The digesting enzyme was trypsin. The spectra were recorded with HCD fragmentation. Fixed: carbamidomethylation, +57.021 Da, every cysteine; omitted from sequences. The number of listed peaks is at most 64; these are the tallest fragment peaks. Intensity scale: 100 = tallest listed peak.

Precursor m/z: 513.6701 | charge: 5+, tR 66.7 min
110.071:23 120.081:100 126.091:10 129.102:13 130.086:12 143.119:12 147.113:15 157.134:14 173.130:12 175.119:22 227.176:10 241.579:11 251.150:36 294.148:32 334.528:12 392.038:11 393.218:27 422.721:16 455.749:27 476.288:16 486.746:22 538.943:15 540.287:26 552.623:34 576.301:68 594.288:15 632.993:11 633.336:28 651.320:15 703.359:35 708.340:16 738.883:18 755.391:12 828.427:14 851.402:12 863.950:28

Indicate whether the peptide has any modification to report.
Yes, modified as follows: oxidation on M21.

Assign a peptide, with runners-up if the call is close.
* LHDVELHQVAERVEALGQFVM[+15.9949]K (99%)

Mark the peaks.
[(147.113, "y1"), (294.148, "y2"), (393.218, "y3"), (540.287, "y4"), (251.150, "b2"), (594.288, "b5"), (422.721, "b7++"), (486.746, "b8++"), (828.427, "b14++"), (552.623, "b14+++"), (863.950, "b15++"), (576.301, "b15+++"), (632.993, "b17+++"), (129.102, "y1-H2O"), (130.086, "y1-NH3"), (476.288, "y4-CH4SO"), (651.320, "y5-NH3"), (708.340, "y6-NH3"), (703.359, "y12-NH3++"), (738.883, "y13-NH3++"), (755.391, "b13-NH3++"), (110.071, "Imm-H"), (120.081, "Imm-F")]

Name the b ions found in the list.
b2, b5, b7, b8, b14, b15 and b17.

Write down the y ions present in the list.
y1, y2, y3 and y4.